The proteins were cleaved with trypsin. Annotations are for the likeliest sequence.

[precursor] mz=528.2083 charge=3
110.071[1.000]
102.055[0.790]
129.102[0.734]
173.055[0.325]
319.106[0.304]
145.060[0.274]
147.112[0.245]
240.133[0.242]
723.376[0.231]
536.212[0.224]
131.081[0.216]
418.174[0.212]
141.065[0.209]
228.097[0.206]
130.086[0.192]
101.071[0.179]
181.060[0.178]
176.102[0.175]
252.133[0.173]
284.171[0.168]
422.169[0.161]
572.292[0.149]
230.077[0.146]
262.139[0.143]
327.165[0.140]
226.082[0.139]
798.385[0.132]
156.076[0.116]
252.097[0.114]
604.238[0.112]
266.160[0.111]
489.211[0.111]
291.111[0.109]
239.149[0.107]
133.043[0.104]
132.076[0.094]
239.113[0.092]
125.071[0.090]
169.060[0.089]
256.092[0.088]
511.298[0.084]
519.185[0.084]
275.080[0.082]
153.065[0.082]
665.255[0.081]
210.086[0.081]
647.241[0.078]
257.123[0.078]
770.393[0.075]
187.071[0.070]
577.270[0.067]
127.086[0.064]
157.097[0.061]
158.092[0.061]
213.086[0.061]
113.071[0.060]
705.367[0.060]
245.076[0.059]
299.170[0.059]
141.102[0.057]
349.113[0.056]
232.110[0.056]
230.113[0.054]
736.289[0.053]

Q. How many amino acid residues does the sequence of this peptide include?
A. 13 amino acid residues.

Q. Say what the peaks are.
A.
* 147.112 = y1
* 262.139 = y2
* 422.169 = y3
* 536.212 = y4
* 665.255 = y5
* 736.289 = y6
* 319.106 = b2
* 418.174 = b3
* 489.211 = b4
* 604.238 = b5
* 129.102 = y1-H2O
* 130.086 = y1-NH3
* 519.185 = y4-NH3
* 647.241 = y5-H2O
* 131.081 = a1
* 291.111 = a2
* 102.055 = imm(E)
* 133.043 = imm(C(cam))

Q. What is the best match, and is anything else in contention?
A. [Carbamidomethyl]-TC[Carbamidomethyl]VADENAENC[Carbamidomethyl]DK
Posterior probability: 90%

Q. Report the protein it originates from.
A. Albumin (Alb, P02770), residues 76 to 88.

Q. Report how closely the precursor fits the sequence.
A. A theoretical m/z of 528.2085 puts the error at -0.3 ppm.

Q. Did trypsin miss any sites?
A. No, none.